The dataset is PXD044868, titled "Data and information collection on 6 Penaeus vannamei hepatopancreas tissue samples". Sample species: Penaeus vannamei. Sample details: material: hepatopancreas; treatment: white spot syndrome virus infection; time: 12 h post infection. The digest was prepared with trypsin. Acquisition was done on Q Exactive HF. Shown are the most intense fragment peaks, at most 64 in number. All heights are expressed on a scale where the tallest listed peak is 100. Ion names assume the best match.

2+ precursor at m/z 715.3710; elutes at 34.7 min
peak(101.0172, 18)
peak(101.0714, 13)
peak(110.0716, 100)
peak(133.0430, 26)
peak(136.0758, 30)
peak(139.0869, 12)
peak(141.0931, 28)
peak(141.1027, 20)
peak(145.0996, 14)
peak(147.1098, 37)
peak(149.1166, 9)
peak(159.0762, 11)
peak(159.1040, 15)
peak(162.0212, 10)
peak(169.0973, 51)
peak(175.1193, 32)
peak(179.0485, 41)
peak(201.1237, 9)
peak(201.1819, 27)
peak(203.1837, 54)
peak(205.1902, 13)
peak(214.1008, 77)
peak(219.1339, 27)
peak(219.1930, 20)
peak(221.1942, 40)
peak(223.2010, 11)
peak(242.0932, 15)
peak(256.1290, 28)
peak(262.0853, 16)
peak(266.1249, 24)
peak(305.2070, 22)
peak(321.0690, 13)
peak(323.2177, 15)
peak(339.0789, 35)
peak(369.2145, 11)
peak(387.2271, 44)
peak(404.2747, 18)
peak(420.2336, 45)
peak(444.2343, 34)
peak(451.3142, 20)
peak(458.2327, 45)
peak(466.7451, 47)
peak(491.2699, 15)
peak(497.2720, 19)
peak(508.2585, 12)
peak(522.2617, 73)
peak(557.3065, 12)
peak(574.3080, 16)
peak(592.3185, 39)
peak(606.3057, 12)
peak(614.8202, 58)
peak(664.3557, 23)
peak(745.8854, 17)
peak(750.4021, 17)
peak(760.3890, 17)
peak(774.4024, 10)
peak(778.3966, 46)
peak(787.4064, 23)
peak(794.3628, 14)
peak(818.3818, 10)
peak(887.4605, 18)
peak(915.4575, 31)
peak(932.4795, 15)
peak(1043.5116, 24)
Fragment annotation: 219.1339 [y2], 387.2271 [y4], 420.2336 [b1], 491.2699 [b2], 592.3185 [b3], 778.3966 [b4], 915.4575 [b5], 458.2327 [b5^2+], 1043.5116 [b6], 522.2617 [b6^2+], 606.3057 [b8^2+], 201.1237 [y2-H2O], 369.2145 [y4-H2O], 497.2720 [y5-H2O], 574.3080 [b3-H2O], 760.3890 [b4-H2O], 750.4021 [a4], 887.4605 [a5], 256.1290 [int PAS], 101.0714 [immonium Q], 110.0716 [immonium H]
Match: (itraq8)-DATWHQPASL - 99%
Modified residues: an iTRAQ 8-plex tag on the N-terminus
Chemical formula: C57[13C]7H96N17[15N]O19
Intensity explained: 38%
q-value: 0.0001
Protein: FAD-binding PCMH-type domain-containing protein (C7M84_017304, A0A3R7PZQ0)
Residues: 555-564
Observed mass: 1428.727 Da